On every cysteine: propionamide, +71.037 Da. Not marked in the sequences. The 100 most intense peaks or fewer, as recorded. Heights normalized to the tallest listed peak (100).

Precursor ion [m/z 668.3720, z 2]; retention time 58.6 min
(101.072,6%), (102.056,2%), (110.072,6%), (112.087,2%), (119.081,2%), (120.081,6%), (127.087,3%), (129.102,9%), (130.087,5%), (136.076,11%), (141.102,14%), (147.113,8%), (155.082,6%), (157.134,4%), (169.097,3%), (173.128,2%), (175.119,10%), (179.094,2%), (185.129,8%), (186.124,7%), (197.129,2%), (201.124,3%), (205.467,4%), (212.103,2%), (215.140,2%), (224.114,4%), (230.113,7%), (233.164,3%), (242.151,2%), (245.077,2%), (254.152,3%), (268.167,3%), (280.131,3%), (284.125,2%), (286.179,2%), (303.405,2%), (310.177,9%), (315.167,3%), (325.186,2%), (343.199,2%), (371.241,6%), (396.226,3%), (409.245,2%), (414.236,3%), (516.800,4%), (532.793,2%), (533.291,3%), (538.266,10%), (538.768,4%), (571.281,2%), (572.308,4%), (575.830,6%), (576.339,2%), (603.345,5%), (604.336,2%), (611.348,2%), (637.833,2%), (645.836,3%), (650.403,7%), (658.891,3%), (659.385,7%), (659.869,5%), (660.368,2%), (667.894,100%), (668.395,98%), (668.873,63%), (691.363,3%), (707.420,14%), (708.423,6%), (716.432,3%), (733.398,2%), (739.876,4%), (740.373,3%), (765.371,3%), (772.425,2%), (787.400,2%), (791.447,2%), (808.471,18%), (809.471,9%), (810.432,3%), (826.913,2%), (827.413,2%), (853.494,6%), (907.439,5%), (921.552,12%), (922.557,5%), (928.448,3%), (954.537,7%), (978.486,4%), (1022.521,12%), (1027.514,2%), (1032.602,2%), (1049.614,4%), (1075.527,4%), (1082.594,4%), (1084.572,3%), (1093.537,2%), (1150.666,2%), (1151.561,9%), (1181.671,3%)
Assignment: GPVQTHISEVIR
Posterior probability: 99%
Modifications: none
Elemental formula: C58H98N18O18
Precursor mass error: -0.9 ppm
Bonds covered: 7 of 11
From protein: Serine/threonine-protein phosphatase 6 regulatory subunit 2 (PPP6R2, O75170)
Explained peaks: 175.119 -> y1+; 603.345 -> y5+; 716.432 -> y6+; 853.494 -> y7+; 954.537 -> y8+; 1082.594 -> y9+; 1181.671 -> y10+; 155.082 -> b2+; 254.152 -> b3+; 733.398 -> b7+; 532.793 -> y9-H2O++; 533.291 -> y9-NH3++; 572.308 -> b11-H2O++; 127.087 -> a2+; 659.869 -> prec-NH3++; 101.072 -> Imm-Q; 102.056 -> Imm-E; 110.072 -> Imm-H; 112.087 -> Imm-R-NH3; 660.368 -> prec-NH3++ isotope

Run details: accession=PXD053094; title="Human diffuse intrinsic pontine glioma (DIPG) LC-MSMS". The sample was prepared from Homo sapiens. Sample conditions: material: anti-Flag immunoprecipitate from whole-cell lysate; extract: Flag affinity pull-down, SDS-PAGE gel bands. The digest was prepared with trypsin. The instrument in this experiment was Q Exactive HF; ions were fragmented by HCD.